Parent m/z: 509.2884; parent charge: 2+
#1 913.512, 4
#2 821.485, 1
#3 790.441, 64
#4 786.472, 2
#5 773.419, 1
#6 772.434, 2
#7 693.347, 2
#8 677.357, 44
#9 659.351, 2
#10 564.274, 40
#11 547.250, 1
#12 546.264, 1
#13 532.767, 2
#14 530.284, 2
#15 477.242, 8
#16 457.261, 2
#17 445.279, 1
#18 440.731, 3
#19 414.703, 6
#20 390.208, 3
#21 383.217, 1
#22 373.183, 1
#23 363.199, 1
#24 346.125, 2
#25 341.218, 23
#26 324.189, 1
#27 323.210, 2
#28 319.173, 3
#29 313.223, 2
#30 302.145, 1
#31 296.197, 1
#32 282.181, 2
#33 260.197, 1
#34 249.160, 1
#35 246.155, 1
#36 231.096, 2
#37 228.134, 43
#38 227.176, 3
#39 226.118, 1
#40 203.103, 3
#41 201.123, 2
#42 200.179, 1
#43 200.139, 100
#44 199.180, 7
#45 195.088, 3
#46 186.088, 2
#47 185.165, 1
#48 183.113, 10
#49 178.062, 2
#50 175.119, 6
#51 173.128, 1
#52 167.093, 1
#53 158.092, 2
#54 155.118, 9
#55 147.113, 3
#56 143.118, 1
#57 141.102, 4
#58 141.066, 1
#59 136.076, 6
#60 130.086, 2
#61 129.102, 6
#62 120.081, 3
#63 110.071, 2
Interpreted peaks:
m/z 175.119: y1
m/z 319.173: y3
m/z 390.208: y4
m/z 477.242: y5
m/z 564.274: y6
m/z 677.357: y7
m/z 790.441: y8
m/z 228.134: b2
m/z 341.218: b3
m/z 158.092: y1-NH3
m/z 302.145: y3-NH3
m/z 373.183: y4-NH3
m/z 546.264: y6-H2O
m/z 547.250: y6-NH3
m/z 659.351: y7-H2O
m/z 772.434: y8-H2O
m/z 773.419: y8-NH3
m/z 323.210: b3-H2O
m/z 324.189: b3-NH3
m/z 200.139: a2
m/z 313.223: a3
m/z 173.128: internal IS-CO
m/z 183.113: internal IS-H2O
m/z 199.180: internal IL-CO
m/z 201.123: internal IS
m/z 227.176: internal IL
Proposed peptide: NILISSAGSR (confidence 0.99)
Chemical formula: C42H76N14O15 | Monoisotopic mass: 1016.5615 Da | Backbone bonds with an ion: 7 of 9 | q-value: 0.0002 | Residues whose order the peaks leave open: N1-I2, G8-S9

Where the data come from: The sample was taken from Felis catus. Sample conditions: strain: domestic short hair; material: kidney; health: AA amyloidosis with renal failure; setting: animal shelter. The digest was prepared with trypsin. How were the spectra acquired? On Q Exactive, using HCD.